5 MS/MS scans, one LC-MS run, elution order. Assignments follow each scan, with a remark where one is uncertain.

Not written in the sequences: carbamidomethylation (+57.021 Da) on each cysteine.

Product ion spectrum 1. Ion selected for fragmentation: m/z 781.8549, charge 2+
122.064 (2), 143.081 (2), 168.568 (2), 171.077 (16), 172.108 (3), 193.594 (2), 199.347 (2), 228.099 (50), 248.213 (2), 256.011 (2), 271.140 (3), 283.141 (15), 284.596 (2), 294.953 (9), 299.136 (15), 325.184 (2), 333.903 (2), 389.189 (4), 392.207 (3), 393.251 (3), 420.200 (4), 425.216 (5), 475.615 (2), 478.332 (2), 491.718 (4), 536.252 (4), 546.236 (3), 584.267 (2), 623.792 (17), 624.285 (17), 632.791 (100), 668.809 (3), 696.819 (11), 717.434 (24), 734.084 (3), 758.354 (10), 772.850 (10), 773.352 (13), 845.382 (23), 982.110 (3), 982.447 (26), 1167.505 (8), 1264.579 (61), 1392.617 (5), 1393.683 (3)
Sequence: (ac)-QGAPGQHSGFEYSR, almost certain
Monoisotopic mass: 1561.6910 Da | Error: +2.7 ppm | Taxon: Homo sapiens | Order taken from the database: G5-Q6, G9-E11, Y12-R14
Assigned peaks:
ion	m/z
y11++	632.791
y11	1264.579
b2	228.099
y8	982.447
y7	845.382
y11-NH3++	624.285
y11-H2O++	623.792
b1	171.077
b3	299.136
int. PGQ	283.141
p-NH3++	773.352
y13++	696.819
p-H2O++	772.850
y6	758.354
y10	1167.505
y3	425.216
y13	1392.617
y8++	491.718
int. PGQH	420.200
y4-H2O	536.252
a3	271.140
y10++	584.267
a1	143.081

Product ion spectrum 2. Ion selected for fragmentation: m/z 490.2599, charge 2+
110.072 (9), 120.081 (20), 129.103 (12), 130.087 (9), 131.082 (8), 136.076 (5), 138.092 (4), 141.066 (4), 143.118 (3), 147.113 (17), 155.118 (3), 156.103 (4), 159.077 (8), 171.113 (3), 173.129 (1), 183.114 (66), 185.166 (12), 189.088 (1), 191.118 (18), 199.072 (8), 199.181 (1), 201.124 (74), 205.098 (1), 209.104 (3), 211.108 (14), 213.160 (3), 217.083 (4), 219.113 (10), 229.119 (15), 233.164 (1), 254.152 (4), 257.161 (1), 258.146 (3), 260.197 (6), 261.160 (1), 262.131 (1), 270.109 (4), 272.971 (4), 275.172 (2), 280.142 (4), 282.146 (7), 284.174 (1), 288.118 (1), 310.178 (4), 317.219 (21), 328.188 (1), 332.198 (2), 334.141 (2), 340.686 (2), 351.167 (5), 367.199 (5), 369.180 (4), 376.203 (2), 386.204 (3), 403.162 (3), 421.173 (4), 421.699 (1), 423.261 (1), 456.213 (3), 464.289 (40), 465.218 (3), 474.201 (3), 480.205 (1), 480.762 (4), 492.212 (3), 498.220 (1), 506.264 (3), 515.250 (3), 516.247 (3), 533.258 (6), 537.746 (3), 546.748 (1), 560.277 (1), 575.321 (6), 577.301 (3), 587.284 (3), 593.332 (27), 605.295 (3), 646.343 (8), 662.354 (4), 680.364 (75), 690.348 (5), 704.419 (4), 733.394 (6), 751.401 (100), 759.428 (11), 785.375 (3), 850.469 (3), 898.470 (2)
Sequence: Q(deam)VASEFGLK, almost certain
Monoisotopic mass: 978.5022 Da | Error: +3.1 ppm | Taxon: Homo sapiens | Order taken from the database: none
Assigned peaks:
ion	m/z
y7	751.401
y6	680.364
a2	201.124
y4	464.289
y5	593.332
y3	317.219
imm. F	120.081
y1	147.113
b2	229.119
b2-H2O	211.108
y1-H2O	129.103
y1-NH3	130.087
int. AS-CO	131.082
int. AS	159.077
int. SE-H2O	199.072
b3-H2O	282.146
y7-H2O	733.394
y5-H2O	575.321
y2	260.197
y7-H2O++	367.199
int. ASE-H2O	270.109
int. AS-H2O	141.066
y6-H2O	662.354
int. SE	217.083
int. SEFG	421.173
b4-H2O	369.180
int. VAS	258.146
y8	850.469
int. VA-CO	143.118
int. VA	171.113
int. EFG	334.141
y7++	376.203
y6++	340.686
int. SE-CO	189.088
int. FG	205.098
int. ASE	288.118
b5-H2O	498.220

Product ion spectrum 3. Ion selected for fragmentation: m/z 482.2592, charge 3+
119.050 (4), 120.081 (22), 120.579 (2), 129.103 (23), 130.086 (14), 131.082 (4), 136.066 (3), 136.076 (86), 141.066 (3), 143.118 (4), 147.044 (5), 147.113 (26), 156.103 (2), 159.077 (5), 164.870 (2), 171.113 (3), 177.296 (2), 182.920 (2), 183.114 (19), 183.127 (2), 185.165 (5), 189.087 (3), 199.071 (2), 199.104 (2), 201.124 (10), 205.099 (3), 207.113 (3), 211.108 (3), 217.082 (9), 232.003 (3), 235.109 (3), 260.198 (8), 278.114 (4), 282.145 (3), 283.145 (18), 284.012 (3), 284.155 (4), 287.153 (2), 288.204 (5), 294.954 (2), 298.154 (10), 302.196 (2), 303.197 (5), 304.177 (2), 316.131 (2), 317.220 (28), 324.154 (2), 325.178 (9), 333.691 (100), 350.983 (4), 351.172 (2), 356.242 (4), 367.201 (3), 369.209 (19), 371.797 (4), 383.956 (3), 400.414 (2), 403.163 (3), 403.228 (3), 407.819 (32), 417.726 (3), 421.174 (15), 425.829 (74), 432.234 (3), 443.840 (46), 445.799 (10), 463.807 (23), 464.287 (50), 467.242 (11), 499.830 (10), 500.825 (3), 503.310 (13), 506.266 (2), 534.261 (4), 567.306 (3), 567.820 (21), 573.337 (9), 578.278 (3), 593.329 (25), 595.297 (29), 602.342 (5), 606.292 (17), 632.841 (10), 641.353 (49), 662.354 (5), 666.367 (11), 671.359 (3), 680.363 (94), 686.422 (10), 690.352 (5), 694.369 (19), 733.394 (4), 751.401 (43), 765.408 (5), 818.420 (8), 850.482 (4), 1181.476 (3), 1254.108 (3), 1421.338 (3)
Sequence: YFRQVASEFGLK, almost certain
Monoisotopic mass: 1443.7510 Da | Error: +3.3 ppm | Taxon: Homo sapiens | Order taken from the database: none
Assigned peaks:
ion	m/z
y6	680.363
imm. Y	136.076
y4	464.287
y11++	641.353
y7	751.401
b4	595.297
y3	317.220
y1	147.113
y5	593.329
y1-H2O	129.103
imm. F	120.081
y10++	567.820
b5	694.369
a2	283.145
int. SEFG	421.174
y1-NH3	130.086
b3	467.242
y11-NH3++	632.841
b4++	298.154
int. SE	217.082
y2	260.198
b6	765.408
y6-H2O	662.354
int. AS	159.077
int. AS-CO	131.082
int. VA-CO	143.118
y7-H2O	733.394
a4	567.306
int. FRQ	432.234
y7-H2O++	367.201
int. FG	205.099
b4-NH3	578.278
int. SE-CO	189.087
int. AS-H2O	141.066
int. VA	171.113
int. FR	304.177
int. SE-H2O	199.071

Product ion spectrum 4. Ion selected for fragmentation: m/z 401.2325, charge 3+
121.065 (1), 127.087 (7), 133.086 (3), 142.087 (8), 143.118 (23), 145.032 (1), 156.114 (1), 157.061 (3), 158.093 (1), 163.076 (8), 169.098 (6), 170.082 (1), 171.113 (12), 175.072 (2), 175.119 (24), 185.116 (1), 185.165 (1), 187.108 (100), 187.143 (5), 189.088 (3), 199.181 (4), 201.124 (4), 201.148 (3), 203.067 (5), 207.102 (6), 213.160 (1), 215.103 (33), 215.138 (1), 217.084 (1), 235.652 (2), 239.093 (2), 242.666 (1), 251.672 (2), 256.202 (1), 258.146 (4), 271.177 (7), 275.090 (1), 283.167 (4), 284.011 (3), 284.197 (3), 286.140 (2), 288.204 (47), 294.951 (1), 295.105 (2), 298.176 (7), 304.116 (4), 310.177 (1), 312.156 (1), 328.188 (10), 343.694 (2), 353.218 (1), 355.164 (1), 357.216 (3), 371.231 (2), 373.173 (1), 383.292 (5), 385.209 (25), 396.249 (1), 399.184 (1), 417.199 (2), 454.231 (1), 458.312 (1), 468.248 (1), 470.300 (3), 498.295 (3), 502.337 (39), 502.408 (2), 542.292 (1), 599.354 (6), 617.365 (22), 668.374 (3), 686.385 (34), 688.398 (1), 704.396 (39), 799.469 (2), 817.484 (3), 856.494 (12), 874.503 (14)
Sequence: DVLGISDTLIR, almost certain
Monoisotopic mass: 1200.6714 Da | Error: +3.5 ppm | Taxon: Homo sapiens | Order taken from the database: D1-V2
Assigned peaks:
ion	m/z
a2	187.108
y2	288.204
y6	704.396
y4	502.337
y6-H2O	686.385
b2	215.103
b4	385.209
y1	175.119
int. LG-CO	143.118
y5	617.365
y8	874.503
int. LG	171.113
y8-H2O	856.494
b3	328.188
y2-NH3	271.177
y5-H2O	599.354
int. TL-CO	187.143
int. SD	203.067
int. SDT	304.116
int. IS	201.124
int. GIS	258.146
a5	470.300
y7	817.484
b5	498.295
y3++	201.148
a4	357.216
int. DT-CO	189.088
int. LGI	284.197
y4++	251.672
y7-H2O	799.469
int. ISDT	417.199
int. LGIS	371.231
y6-H2O++	343.694
int. SD-CO	175.072
int. GISD	373.173
int. DT	217.084
y1-NH3	158.093
int. VL	213.160
int. VL-CO	185.165
int. TL	215.138
y4-H2O++	242.666
b3-H2O	310.177

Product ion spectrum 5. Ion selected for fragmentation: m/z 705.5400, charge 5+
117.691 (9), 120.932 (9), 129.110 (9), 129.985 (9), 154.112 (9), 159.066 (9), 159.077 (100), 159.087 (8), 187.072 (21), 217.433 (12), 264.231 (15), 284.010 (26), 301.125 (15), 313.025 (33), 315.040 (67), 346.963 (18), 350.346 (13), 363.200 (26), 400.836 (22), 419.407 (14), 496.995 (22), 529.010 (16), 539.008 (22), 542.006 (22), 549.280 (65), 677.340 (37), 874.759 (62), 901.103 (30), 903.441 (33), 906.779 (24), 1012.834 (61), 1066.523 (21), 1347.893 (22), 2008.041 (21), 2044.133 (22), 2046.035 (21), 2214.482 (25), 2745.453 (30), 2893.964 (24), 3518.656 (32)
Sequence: DASSQGFLPHFQHFATQAIHVGQDPEQWTSR with an M+1 precursor, about even
Assigned peaks:
ion	m/z
a2	159.077
y4	549.280
y5	677.340
y7	903.441
y3	363.200
b2	187.072

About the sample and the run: Organism: Homo sapiens. Digestion was done with trypsin. Precursor fragmentation: HCD.